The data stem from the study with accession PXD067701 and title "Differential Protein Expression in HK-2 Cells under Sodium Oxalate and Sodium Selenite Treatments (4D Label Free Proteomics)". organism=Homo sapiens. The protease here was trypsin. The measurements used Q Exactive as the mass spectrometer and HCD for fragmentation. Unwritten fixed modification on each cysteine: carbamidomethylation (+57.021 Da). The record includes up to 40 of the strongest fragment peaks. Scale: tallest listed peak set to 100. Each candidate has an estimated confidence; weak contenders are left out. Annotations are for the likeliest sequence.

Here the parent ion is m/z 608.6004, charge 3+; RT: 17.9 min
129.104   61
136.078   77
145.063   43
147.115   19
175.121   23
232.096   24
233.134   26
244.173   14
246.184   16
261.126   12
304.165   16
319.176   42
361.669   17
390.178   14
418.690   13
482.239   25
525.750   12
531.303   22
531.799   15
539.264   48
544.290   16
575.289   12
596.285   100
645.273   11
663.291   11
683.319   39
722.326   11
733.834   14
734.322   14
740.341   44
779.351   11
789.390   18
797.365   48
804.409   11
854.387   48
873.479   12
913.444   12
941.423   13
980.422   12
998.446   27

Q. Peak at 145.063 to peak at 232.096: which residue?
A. With a residue mass of 87.032, serine (S) matches the gap of 87.033.

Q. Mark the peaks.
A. y1 +R = 175.12, y3 +GS = 319.18, y4 +Y = 482.24, y5 +G = 539.26, y6 +G = 596.29, y7 +S = 683.32, y8 +G = 740.34, y9 +G = 797.37, y10 +G = 854.39, y11 +S = 941.42, y12 +G = 998.45, b2 +SG = 145.06, b3 +S = 232.10, y8-18 = 722.33, y8-18^2+ = 361.67, y9-18 = 779.35, y9-18^2+ = 390.18, y10-18^2+ = 418.69, y12-18 = 980.42, b8-18 = 645.27, PY-28 internal = 233.13, PY internal = 261.13, Imm-Y = 136.08

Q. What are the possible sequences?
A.
1. SGSPYGGGYGSGGGSGGYGSR 0.99

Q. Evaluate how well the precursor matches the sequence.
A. Calculated m/z: 608.5908; error: +15.7 ppm.

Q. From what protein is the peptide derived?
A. Heterogeneous nuclear ribonucleoprotein A3 (HNRNPA3, P51991), residues 356 to 376.

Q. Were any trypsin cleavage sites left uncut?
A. There are none.